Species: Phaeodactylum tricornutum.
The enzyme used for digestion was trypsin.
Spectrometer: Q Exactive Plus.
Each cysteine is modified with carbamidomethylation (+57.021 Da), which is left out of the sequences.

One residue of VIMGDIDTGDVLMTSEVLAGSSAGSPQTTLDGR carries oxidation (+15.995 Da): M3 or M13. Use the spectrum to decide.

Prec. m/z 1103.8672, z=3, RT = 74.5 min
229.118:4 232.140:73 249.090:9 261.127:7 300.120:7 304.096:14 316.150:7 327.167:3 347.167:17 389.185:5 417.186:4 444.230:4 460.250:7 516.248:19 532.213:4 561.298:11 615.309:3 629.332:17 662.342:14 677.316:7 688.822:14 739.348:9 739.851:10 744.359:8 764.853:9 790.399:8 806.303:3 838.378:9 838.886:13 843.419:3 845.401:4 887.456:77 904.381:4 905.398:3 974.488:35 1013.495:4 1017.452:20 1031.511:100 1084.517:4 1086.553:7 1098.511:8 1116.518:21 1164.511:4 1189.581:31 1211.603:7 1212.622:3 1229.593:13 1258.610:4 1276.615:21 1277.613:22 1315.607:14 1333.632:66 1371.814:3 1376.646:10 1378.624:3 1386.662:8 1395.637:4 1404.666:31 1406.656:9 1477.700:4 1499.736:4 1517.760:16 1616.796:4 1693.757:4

The modification sits at M13, so the peptide is VIMGDIDTGDVLM(ox)TSEVLAGSSAGSPQTTLDGR. For b5 at 516.248, b10 at 1017.452 and b11 at 1116.518, M13 gives a match and placement on M3 gives none.

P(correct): 99%
Fragment ions: 1031.511 y10, 887.456 y8, 232.140 y2, 1333.632 y14, 974.488 y9, 1404.666 y15, 1189.581 y12, 1277.613 y13 M+1, 1116.518 b11, 1276.615 y13, 1017.452 b10, 516.248 b5, 347.167 y3, 629.332 b6, 1517.760 y16, 304.096 internal MGD, 662.342 y6, 1315.607 y14-H2O, 1229.593 b12, 561.298 y5, 1376.646 b13, 249.090 internal M(ox)T, 1386.662 y15-H2O, 744.359 b7, 790.399 y7, 1098.511 b11-H2O, 460.250 y4, 316.150 internal SEV, 1211.603 b12-H2O, 261.127 internal LM(ox), 444.230 y8(2+), 229.118 internal DI, 1693.757 b16, 1258.610 y13-H2O, 1499.736 y16-H2O, 845.401 b8, 1013.495 y10-H2O, 1477.700 b14, 327.167 internal PQT